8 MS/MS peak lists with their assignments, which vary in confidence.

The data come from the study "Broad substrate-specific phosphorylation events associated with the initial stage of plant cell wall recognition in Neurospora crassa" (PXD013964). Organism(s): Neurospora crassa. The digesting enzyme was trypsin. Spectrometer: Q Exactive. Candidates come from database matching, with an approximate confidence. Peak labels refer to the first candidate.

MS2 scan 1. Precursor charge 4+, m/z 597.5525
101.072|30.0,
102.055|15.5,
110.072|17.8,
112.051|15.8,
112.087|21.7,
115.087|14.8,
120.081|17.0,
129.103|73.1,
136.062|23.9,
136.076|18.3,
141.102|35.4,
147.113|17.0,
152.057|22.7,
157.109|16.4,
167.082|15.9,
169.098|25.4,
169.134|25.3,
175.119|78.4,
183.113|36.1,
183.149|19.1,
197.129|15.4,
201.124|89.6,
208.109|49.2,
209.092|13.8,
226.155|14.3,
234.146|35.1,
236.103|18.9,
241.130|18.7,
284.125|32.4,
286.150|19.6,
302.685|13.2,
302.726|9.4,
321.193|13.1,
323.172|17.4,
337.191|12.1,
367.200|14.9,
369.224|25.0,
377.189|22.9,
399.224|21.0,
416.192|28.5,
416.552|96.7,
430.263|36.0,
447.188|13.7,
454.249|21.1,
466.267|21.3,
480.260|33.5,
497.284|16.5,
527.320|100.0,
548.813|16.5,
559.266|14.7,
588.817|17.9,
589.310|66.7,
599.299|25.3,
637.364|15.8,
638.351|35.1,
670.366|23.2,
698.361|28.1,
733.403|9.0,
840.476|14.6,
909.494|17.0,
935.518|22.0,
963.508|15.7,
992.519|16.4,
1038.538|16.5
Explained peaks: 147.113: y1 +K | 234.146: y2 +S | 430.263: y4 +PV | 527.320: y5 +P | 129.103: y1-H2O | 637.364: y6-H2O | 638.351: y6-NH3 | 102.055: a1 | 201.124: a2 | 284.125: internal-PAD | 323.172: internal-QPP | 367.200: internal-PPTA | 447.188: internal-PADY | 466.267: internal-PPTAV | 101.072: imm Q | 136.076: imm Y
Matches: {"EVPADYKPPTAVSS(+79.97)PIQPPVSK": "20%", "EVPADYKPPTAVS(+79.97)SPIQPPVSK": "15%", "EVPADY(+79.97)KPPTAVSSPIQPPVSK": "15%", "EVPADYKPPT(+79.97)AVSSPIQPPVSK": "5%", "other": "45%"}

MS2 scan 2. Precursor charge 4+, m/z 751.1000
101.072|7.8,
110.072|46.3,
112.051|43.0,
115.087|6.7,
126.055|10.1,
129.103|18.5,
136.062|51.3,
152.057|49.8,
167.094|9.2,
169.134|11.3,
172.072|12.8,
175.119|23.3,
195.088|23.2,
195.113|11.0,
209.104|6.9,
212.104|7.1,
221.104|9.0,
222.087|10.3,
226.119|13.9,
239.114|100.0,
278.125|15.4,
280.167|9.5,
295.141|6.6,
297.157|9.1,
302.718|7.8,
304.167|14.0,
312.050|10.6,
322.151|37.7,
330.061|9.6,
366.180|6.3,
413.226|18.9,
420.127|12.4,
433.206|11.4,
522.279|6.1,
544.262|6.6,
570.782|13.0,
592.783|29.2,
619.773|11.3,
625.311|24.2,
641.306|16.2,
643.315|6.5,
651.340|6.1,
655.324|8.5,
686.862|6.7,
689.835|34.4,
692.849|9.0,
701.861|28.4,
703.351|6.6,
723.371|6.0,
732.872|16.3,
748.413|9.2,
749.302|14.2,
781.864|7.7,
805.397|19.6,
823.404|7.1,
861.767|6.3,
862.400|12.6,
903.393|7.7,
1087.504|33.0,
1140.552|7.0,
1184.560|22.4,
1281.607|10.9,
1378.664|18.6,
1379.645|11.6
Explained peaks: 175.119: y1 +R | 304.167: y2 +E | 433.206: y3 +E | 749.302: y6 +NSD | 862.400: y7 +I | 1087.504: y9 +PQ | 544.262: y9++ | 1184.560: y10 +P | 592.783: y10++ | 1281.607: y11 +P | 641.306: y11++ | 1378.664: y12 +P | 689.835: y12++ | 239.114: b2 +TH | 420.127: b3 +T(+79.97) | 221.104: b2-H2O | 322.151: b3-H3PO4 | 805.397: b8-H3PO4 | 195.113: internal-PP | 209.104: internal-AH | 226.119: internal-PQ | 101.072: imm Q | 110.072: imm H
Matches: {"THT(+79.97)PVDATQAHAGQKPPPPQINSDEER": "90%"}

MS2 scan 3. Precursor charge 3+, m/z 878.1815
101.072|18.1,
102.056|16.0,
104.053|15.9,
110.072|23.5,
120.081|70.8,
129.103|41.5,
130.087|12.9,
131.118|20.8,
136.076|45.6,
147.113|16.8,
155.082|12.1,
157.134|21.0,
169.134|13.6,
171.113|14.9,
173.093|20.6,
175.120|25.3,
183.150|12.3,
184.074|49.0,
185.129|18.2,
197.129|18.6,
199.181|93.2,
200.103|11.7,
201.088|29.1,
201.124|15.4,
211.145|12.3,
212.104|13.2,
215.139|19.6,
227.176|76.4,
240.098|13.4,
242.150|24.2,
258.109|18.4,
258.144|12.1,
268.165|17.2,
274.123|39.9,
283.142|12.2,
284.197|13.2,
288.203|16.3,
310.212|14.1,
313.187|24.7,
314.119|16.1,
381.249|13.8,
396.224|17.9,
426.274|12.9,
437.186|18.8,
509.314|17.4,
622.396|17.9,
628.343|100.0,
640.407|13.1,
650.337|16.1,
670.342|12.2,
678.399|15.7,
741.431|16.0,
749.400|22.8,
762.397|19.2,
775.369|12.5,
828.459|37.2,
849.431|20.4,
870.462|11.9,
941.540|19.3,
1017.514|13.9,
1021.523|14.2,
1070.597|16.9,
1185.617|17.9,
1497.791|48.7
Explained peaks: 175.120: y1 +R | 628.343: y6 | 741.431: y7 +L | 828.459: y8 +S | 941.540: y9 +L | 1070.597: y10 +E | 1185.617: y11 +D | 1497.791: y14 +PSK | 749.400: y14++ | 227.176: b2 +LL | 640.407: b7 | 622.396: b7-H2O | 199.181: a2 | 200.103: internal-AGA | 242.150: internal-GAL | 284.197: internal-LLG | 313.187: internal-PSK | 670.342: internal-PSKDEL | 102.056: imm E
Matches: {"LLLTAGALLLGVPSKDELSLPATSPR": "90%"}

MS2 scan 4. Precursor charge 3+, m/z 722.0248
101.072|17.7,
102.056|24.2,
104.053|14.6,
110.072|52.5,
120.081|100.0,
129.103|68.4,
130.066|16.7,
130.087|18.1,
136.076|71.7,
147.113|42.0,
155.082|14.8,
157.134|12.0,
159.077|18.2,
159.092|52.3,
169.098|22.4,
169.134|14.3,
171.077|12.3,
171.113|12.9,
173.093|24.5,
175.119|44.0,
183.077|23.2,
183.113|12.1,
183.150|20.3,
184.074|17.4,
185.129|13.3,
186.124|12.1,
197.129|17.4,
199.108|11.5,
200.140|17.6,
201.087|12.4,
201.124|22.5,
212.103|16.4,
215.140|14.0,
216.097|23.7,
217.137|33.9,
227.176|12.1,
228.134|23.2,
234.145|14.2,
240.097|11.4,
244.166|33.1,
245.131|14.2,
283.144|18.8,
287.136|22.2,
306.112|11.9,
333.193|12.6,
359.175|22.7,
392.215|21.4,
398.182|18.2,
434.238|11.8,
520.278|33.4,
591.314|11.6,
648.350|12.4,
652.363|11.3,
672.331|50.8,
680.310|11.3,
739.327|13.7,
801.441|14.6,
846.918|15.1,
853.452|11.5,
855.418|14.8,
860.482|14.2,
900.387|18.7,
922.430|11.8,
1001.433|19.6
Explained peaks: 175.119: y1 +R | 672.331: y6 | 846.918: y15++ | 245.131: b2 +ML | 359.175: b3 +N | 648.350: b6-H2O | 217.137: a2 | 102.056: imm E | 104.053: imm M | 110.072: imm H | 120.081: imm F
Matches: {"MLNIPPHESFLNVPVEGDR": "55%", "LGEDNINVVEGNEQFISASK picked at isotope +1": "25%", "other": "20%"}

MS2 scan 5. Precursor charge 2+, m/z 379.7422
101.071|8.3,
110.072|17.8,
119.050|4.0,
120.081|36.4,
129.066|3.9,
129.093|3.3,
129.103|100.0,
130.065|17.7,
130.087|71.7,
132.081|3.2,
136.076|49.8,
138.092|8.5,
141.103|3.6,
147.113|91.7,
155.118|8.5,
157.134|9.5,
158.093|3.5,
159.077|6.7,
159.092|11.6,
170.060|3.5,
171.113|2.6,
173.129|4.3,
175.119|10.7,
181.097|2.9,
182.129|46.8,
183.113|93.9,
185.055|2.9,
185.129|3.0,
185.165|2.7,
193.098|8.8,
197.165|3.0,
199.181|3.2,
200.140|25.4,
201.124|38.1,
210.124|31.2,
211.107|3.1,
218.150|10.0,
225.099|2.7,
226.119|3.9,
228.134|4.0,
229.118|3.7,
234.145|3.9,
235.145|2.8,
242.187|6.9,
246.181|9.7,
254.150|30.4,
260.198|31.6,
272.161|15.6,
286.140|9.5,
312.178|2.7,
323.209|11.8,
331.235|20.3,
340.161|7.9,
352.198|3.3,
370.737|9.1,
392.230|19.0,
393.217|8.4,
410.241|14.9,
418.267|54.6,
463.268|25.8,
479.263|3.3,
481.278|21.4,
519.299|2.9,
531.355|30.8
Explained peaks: 147.113: y1 +K | 260.198: y2 +L | 331.235: y3 +A | 418.267: y4 +S | 531.355: y5 +L | 228.134: b2 +QV | 129.103: y1-H2O | 130.087: y1-NH3 | 242.187: y2-H2O | 201.124: y4-NH3++ | 210.124: b2-H2O | 211.107: b2-NH3 | 323.209: b3-H2O | 410.241: b4-H2O | 481.278: b5-H2O | 101.071: a1 | 200.140: a2 | 370.737: precursor-H2O++ | 157.134: internal-AL-CO | 159.077: internal-SA | 185.129: internal-AL | 254.150: internal-LSA-H2O | 272.161: internal-LSA
Matches: {"QVLSALK": "99%"}

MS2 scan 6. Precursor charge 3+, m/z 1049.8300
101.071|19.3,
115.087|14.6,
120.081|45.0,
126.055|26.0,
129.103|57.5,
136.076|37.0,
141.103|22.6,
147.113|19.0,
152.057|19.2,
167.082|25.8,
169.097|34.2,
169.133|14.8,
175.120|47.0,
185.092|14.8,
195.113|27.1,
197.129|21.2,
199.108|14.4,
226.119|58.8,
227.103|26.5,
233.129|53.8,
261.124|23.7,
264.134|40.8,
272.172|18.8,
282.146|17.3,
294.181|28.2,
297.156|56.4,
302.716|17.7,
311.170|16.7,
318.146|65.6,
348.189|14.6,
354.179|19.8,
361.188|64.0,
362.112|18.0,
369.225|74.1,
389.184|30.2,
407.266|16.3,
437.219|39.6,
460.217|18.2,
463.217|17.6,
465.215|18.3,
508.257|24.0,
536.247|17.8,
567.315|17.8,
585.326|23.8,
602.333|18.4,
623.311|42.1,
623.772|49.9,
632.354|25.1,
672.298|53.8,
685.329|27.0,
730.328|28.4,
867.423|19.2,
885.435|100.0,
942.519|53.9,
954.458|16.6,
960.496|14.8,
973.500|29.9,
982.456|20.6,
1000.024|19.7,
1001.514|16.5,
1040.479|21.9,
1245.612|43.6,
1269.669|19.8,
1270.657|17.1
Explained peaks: 147.113: y1 +K | 348.189: y3 +SN | 463.217: y4 +D | 885.435: y8 | 623.772: y11++ +PPS(+79.97) | 672.298: y12++ +P | 169.097: b2 +AP | 585.326: b6 | 973.500: b9 +PQY | 129.103: y1-H2O | 867.423: y8-H2O | 954.458: y9-H3PO4 | 1245.612: y12-H3PO4 | 623.311: y12-H3PO4++ | 567.315: b6-H2O | 141.103: a2 | 297.156: internal-PAQ | 318.146: internal-PYG | 362.112: internal-PPS(+79.97) | 389.184: internal-PQY | 460.217: internal-QYPA | 465.215: internal-PYGF | 685.329: internal-PQYPAQ | 101.071: imm Q | 120.081: imm F | 136.076: imm Y
Matches: {"APTTLTPQYPAQPYGFAPPPS(+79.97)PPLDDSNK": "90%"}

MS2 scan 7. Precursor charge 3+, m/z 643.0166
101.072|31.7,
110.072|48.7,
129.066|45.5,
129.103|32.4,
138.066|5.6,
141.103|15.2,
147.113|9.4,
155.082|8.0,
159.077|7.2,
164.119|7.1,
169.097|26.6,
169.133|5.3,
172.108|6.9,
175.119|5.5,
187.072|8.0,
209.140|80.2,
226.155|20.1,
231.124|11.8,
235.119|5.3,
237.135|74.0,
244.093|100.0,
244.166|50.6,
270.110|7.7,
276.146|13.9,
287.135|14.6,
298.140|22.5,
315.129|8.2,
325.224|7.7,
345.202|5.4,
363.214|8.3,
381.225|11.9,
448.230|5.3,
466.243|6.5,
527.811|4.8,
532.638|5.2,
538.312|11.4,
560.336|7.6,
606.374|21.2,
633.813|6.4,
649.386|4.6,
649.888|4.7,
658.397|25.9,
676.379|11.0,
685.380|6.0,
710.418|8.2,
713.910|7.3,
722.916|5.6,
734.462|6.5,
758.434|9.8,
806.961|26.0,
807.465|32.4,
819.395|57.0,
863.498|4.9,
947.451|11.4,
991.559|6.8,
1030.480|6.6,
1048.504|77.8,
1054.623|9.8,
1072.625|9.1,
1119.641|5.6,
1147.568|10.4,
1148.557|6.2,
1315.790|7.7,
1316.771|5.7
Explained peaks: 147.113: y1 +K | 244.166: y2 +P | 381.225: y3 +H | 606.374: y5 +PK | 734.462: y6 +K | 863.498: y7 +E | 991.559: y8 +Q | 560.336: y9++ +K | 1315.790: y11 +PV | 658.397: y11++ | 722.916: y12++ +E | 758.434: y13++ +A | 806.961: y14++ +P | 129.066: b2 +GA | 244.093: b3 +D | 315.129: b4 +A | 129.103: y1-H2O | 226.155: y2-H2O | 363.214: y3-H2O | 649.386: y11-H2O++ | 649.888: y11-NH3++ | 713.910: y12-H2O++ | 101.072: a2 | 287.135: a4 | 298.140: internal-PAE | 325.224: internal-PVK | 710.418: internal-PVKQEK | 110.072: imm H | 807.465: y14++ isotope
Matches: {"GADAPAEPVKQEKPKHPK": "99%"}

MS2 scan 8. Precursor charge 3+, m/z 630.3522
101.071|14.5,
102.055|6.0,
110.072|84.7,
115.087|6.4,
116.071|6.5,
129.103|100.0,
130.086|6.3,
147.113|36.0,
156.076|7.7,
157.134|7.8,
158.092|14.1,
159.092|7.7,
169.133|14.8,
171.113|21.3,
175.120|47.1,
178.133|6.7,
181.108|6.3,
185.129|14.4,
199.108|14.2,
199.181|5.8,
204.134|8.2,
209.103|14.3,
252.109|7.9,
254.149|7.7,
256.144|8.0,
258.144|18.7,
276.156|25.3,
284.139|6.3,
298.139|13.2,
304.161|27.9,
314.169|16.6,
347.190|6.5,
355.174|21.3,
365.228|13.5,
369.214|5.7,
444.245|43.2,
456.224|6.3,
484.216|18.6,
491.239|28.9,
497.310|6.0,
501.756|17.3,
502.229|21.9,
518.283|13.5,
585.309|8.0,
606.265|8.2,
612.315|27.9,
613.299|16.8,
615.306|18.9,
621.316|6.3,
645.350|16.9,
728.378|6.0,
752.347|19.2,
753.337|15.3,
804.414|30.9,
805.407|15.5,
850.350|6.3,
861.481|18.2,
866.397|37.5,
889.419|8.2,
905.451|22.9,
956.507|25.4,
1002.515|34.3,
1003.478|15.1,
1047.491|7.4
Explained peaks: 147.113: y1 +K | 276.156: y2 +E | 518.283: y4 +LE | 804.414: y7 +SAQ | 905.451: y8 +T | 1002.515: y9 +P | 501.756: y9++ | 129.103: y1-H2O | 130.086: y1-NH3 | 258.144: y2-H2O | 101.071: imm Q | 102.055: imm E
Matches: {"KYVKPVTAPTSAQLEEK": "90%"}